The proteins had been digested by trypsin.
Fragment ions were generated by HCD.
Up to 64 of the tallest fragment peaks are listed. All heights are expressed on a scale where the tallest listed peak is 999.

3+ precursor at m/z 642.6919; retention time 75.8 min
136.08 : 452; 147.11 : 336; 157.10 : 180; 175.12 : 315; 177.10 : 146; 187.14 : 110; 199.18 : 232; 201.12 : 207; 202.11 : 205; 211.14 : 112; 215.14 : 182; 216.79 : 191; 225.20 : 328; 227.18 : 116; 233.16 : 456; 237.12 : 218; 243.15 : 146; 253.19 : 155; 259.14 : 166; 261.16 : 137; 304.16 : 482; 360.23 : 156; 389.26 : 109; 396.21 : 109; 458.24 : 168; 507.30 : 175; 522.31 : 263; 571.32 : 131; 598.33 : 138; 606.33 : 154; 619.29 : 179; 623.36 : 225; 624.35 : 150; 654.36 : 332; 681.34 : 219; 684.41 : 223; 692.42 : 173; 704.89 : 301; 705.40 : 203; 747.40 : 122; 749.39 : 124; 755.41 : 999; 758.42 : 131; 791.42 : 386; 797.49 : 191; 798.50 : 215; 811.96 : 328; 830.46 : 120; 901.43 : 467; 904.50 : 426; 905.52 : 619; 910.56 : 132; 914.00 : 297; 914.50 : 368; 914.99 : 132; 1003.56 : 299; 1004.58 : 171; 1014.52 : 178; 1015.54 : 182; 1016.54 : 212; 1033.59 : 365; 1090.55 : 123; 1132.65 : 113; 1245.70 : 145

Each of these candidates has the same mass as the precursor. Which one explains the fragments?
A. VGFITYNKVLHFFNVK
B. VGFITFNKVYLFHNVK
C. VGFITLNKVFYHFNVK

A: VGFITYNKVLHFFNVK. Matched ions (b and y): 16 for A, 8 for B and 9 for C.

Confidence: 99%
Peak labels:
y1 147.11
y3 360.23
y4 507.30
y5 654.36
y6 791.42
y6^2+ 396.21
y7 904.50
y8 1003.56
y10 1245.70
y10^2+ 623.36
y11^2+ 704.89
y12^2+ 755.41
y13^2+ 811.96
y15^2+ 914.00
b2 157.10
b3 304.16
imm Y 136.08
y15^2+ M+1 914.50